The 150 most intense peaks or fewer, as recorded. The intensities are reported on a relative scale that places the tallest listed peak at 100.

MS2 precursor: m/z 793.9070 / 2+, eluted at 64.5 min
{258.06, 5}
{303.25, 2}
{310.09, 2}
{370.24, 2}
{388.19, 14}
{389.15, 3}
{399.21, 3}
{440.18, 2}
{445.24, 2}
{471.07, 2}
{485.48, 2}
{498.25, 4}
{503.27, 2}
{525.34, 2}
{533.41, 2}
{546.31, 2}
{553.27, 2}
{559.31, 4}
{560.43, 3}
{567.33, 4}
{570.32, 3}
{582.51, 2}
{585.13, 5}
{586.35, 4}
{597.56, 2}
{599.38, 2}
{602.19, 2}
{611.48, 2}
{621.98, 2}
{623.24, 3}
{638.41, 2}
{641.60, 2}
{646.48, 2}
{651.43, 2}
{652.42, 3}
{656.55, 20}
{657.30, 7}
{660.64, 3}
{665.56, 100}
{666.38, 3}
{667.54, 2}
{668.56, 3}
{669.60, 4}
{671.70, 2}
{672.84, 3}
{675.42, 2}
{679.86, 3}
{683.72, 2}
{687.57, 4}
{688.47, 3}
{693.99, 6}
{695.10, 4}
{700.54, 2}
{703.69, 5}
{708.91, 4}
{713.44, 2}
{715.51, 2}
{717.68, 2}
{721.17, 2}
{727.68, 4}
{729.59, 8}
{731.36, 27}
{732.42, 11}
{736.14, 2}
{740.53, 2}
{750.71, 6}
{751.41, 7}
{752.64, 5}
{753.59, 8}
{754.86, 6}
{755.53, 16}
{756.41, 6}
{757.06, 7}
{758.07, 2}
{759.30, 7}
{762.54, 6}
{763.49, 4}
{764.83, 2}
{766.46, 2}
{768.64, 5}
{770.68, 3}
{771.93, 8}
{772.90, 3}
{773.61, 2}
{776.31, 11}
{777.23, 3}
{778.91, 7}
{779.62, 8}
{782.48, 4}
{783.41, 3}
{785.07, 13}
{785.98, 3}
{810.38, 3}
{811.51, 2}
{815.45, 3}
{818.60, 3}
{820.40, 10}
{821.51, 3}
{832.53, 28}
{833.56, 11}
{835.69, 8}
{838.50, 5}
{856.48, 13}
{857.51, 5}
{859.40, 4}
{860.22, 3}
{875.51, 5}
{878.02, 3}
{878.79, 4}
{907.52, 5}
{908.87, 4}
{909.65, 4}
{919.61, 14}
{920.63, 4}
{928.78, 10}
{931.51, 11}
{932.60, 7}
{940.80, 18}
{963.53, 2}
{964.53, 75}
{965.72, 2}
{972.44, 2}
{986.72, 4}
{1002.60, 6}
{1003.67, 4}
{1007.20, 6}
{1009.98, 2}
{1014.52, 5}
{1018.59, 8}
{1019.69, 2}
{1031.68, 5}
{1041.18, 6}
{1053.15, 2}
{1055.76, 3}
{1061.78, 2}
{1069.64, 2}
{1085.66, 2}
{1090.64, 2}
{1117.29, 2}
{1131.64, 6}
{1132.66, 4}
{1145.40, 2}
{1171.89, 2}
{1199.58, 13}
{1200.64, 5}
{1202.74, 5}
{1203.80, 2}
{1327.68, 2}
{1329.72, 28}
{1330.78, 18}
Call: [Carbamidomethyl]-ISPTEAVTPM[Oxidation]VPSGK (fairly high, 85%)
Modified residues: carbamidomethylation on the N-terminus and oxidation on M10
Chemical formula: C68H115N17O24S
Monoisotopic mass: 1585.8022 Da
Precursor error: -1.7 ppm
Share of listed intensity explained: 41%
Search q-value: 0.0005
Source protein: Acetolactate synthase (ilvB, A0A0H3K9N7)
Position in protein: 567-581
Species: Staphylococcus aureus
Order not shown by the fragments: I1-S2, P3-T4, P9-V11, P12-K15
Labelled peaks: 388.19 [y4] | 389.15 [y4 13C] | 567.33 [b5-H2O] | 656.55 [b6 or y13-H2O++] | 665.56 [y13++] | 713.44 [y7-H2O] | 731.36 [y7] | 732.42 [y7 13C] | 755.53 [b7] | 756.41 [b7 13C] | 785.07 [precursor-H2O++] | 832.53 [y8] | 833.56 [y8 13C] | 838.50 [b8-H2O] | 856.48 [b8] | 857.51 [b8 13C] | 931.51 [y9] | 932.60 [y9 13C] | 1002.60 [y10] | 1003.67 [y10 13C] | 1131.64 [y11] | 1132.66 [y11 13C] | 1199.58 [b11] | 1200.64 [b11 13C] | 1329.72 [y13] | 1330.78 [y13 13C]

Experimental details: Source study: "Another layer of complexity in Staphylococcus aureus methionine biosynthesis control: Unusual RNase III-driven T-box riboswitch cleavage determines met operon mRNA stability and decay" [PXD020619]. The sample under study is from Staphylococcus aureus subsp. aureus str. Newman. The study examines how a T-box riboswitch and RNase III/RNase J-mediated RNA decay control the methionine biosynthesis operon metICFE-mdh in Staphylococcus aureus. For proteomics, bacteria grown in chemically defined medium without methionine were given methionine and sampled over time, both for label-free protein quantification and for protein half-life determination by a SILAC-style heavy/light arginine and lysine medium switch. Conditions of this sample: strain: Newman; material: cells; medium: chemically defined medium without methionine; treatment: methionine addition after methionine deprivation; dose: 10 mM methionine; time: 60 min after methionine addition; method: Orbitrap Elite, label-free. Enzymatic digestion was performed using trypsin. Fragmentation was done with CID. Fragment masses are of low resolution, good to about 0.5 m/z.